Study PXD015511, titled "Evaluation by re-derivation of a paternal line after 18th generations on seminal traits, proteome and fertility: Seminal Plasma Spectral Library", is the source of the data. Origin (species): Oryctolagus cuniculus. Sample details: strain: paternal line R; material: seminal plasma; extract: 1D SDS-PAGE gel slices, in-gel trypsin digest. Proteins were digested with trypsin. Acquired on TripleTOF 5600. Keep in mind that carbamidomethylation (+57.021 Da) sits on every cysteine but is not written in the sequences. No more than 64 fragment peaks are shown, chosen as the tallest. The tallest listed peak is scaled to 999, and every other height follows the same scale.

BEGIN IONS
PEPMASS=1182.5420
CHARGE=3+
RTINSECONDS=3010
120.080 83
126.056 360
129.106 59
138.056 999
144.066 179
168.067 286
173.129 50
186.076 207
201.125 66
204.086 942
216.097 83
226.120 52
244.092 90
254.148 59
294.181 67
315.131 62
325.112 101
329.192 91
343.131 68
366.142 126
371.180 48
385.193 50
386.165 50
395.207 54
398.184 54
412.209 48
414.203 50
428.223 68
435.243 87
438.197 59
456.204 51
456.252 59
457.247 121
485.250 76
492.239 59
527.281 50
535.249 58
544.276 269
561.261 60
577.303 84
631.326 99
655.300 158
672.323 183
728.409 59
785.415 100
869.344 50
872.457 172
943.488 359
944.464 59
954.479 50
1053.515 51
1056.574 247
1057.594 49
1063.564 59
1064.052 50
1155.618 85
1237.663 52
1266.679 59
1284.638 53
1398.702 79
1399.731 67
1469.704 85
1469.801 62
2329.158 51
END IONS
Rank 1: LKN[Glycan:HexNAc3Hex5]ETAANEVLASIQSYFK (probable)
Modifications: an N-glycan of composition HexNAc3Hex5 on N3
Monoisotopic mass: 3544.6078 Da
Error: -1.0 ppm
Bonds covered: 9 of 18
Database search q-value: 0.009
Protein match: Ectonucleoside triphosphate diphosphohydrolase 3 (ENTPD3, G1SZ11)
Position in protein: 147-165
Neutral mass: 3544.604 Da
Order taken from the database: L1-A7, N8-V10, F18-K19
Annotation: 294.18 y2; 457.25 y3; 544.28 y4; 672.32 y5; 785.42 y6; 872.46 y7; 943.49 y8; 1056.57 y9; 1398.70 y12; 655.30 y5-NH3; 428.22 y7-NH3++; 1266.68 y11-H2O; 1053.52 b10-NH3; 1237.66 b12-NH3; 138.06 HexNAc fragment; 144.07 HexNAc fragment; 168.07 HexNAc-2H2O; 186.08 HexNAc-H2O; 204.09 HexNAc; 366.14 HexHexNAc; 1063.56 Y0++; 2329.16 Y1; 173.13 int. SI-CO; 201.13 int. SI; 216.10 int. QS; 244.09 int. NE; 315.13 int. ANE; 386.17 int. AANE; 120.08 F immonium